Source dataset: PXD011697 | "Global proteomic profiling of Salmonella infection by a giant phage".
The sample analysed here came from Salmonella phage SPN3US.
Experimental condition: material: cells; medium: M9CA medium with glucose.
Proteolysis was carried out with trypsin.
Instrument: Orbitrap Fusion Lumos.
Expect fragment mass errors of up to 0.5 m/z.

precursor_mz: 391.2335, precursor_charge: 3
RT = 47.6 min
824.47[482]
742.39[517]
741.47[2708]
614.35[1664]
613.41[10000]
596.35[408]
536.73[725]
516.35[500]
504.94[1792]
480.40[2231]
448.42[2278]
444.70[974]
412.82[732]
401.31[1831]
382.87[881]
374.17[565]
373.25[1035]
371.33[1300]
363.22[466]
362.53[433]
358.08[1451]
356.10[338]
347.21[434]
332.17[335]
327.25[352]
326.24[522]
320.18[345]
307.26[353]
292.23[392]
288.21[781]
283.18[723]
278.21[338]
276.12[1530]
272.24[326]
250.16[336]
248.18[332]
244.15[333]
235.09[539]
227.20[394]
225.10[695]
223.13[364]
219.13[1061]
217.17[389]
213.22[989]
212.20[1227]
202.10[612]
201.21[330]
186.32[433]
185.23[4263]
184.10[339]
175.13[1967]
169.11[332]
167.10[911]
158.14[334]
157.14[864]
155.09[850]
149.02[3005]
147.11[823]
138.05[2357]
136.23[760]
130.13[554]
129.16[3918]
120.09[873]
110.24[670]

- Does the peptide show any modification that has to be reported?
  Yes. Mods: oxidation on M4.

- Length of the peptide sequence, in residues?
  10 amino acid residues.

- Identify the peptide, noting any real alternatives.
  VLAM(+15.99)KPDIIR (0.99)

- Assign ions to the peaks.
  y1-H2O	157.14
y1	175.13
a2	185.23
y3++	201.21
y2	288.21
y5++	307.26
y6++	371.33
y3	401.31
y7++	444.70
y8++	480.40
y4	516.35
y5	613.41
y5 isotope	614.35
y6	741.47
y6 isotope	742.39

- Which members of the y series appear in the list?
  y1, y2, y3, y4, y5, y6, y7 and y8.

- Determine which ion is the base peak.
  m/z 613.41 is labelled y5, which refers to the last 5 residues (PDIIR), charge 1+.

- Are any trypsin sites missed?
  No, none.

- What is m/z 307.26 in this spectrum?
  Ion: y5++. m/z: 307.26. Corresponds to the last 5 residues (PDIIR), charge 2+.